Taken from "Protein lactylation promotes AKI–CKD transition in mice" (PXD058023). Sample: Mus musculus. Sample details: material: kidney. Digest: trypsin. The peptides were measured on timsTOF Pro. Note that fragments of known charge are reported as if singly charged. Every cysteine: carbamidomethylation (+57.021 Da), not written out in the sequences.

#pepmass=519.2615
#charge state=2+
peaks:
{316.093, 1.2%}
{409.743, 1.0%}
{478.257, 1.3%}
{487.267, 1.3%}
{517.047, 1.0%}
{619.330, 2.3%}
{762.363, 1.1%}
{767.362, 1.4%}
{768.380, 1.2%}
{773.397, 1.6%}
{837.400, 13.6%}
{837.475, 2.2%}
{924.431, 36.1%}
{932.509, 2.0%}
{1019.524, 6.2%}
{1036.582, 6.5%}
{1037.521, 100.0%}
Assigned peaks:
619.33 y4+
837.40 y6+
924.43 y7+
762.36 b6+
487.27 prec-CH4SO++
1037.52 prec+
Interpretation: ISAM(+15.99)K(+86.04)EEK
Estimated probability: 75%
Runners-up: ISAM(+15.99)KEEK(+86.04) (prob. 10%)
Too few site-determining ions to place the modification firmly.
Neutral mass: 1036.508 Da